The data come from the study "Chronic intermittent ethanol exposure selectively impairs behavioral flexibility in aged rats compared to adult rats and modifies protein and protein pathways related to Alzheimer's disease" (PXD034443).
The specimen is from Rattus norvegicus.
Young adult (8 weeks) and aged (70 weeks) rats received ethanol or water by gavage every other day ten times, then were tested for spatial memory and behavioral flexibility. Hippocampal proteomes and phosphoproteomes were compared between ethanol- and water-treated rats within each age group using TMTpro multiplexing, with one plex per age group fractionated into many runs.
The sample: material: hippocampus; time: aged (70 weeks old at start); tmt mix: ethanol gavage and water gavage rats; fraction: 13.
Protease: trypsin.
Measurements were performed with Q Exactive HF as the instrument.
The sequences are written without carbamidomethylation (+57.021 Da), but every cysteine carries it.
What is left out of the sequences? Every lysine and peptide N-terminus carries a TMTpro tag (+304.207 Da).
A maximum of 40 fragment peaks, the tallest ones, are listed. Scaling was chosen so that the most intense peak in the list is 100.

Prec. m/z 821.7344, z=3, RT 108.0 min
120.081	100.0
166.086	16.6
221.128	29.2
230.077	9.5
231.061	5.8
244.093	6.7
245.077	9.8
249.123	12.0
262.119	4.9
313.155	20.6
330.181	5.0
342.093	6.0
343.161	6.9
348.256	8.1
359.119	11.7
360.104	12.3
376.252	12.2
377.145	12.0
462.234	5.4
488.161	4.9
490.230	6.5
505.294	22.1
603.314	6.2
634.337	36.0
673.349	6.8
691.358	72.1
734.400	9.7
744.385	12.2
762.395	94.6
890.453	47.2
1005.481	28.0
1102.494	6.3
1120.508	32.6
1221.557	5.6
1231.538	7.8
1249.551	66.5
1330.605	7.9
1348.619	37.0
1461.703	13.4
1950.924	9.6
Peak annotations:
120.081  imm(F)
166.086  y1
221.128  int. TF-CO
230.077  int. DN
231.061  int. DD
244.093  int. QD
245.077  int. DE
249.123  int. TF
262.119  int. NF
313.155  y2
342.093  int. DDE-H2O
343.161  int. LDN
348.256  a1
359.119  int. QDD
360.104  int. DDE
376.252  b1
377.145  int. DNF
462.234  int. NFVT
488.161  int. QDDE
490.230  int. LDNF
505.294  b2
634.337  b3
673.349  b4-H2O
691.358  b4
734.400  a5
744.385  b5-H2O
762.395  b5
890.453  b6
1005.481  b7
1102.494  b8-H2O
1120.508  b8
1221.557  a9
1231.538  b9-H2O
1249.551  b9
1330.605  b10-H2O
1348.619  b10
1461.703  b11
1950.924  b15
Leading candidate: AEEGAQDDEVLLDNFVTFF (secure, 99%)
Modifications: only the fixed ones
Monoisotopic mass: 2462.1814 Da
Mass error: -0.0 ppm
Cleavages seen: 14 of 18
Measured neutral mass: 2462.181 Da
Termini: one end was not made by the enzyme
Order not fixed by the main ion series: L12-F15, V16-T17